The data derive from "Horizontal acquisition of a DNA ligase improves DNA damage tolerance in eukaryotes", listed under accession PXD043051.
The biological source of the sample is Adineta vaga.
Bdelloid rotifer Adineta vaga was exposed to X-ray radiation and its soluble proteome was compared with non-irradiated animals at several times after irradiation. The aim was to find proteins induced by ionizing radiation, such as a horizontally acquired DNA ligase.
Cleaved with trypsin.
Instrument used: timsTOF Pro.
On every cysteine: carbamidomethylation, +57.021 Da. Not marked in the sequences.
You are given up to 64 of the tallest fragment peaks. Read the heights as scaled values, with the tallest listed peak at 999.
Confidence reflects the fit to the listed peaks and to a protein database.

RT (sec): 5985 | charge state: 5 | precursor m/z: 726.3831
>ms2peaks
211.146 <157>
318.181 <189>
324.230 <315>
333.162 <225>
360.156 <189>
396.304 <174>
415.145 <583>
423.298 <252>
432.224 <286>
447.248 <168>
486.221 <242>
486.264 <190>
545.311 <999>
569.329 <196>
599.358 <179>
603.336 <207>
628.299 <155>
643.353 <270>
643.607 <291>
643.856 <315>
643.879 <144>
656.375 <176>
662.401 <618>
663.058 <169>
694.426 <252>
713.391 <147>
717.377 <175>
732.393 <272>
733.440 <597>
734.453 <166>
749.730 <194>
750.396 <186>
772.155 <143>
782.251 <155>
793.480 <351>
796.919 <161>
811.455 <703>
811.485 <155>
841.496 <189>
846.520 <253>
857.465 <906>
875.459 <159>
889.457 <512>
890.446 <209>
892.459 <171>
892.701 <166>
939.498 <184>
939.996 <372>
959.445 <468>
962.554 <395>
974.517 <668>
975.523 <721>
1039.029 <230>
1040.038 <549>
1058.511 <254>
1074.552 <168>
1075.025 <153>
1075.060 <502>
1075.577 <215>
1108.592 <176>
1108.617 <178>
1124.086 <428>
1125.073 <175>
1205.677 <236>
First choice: VFANLPSDDVPLIVAEAVWQYSHHVLAGLTTHK (0.90)
Formula: C168H255N43O47; Calculated mass: 3626.8886 Da; Mass error: -2.6 ppm; Explained intensity: 38%; Bonds covered: 14 of 32; Residues the ladder does not order: V1-A3, P6-D9, P11-I13, A17-V18, W19-Q20, Y21-A27, T30-K33
Assignments:
486.264 y4
599.358 y5
656.375 y6
732.393 y13(2+)
889.457 y15(2+)
974.517 y17(2+)
1039.029 y18(2+)
1074.552 y19(2+)
1124.086 y20(2+)
749.730 y20(3+)
857.465 y23(3+)
318.181 b3
432.224 b4
545.311 b5
959.445 b9
1058.511 b10
324.230 internal PLI
415.145 internal PSDD
423.298 internal VPLI
Likely also present: VPTTGIIEYPFDLANIIFR [z=3] - b6 569.329, y5 662.401, y6 733.440, b8 811.455, y7 846.520, y9 1108.617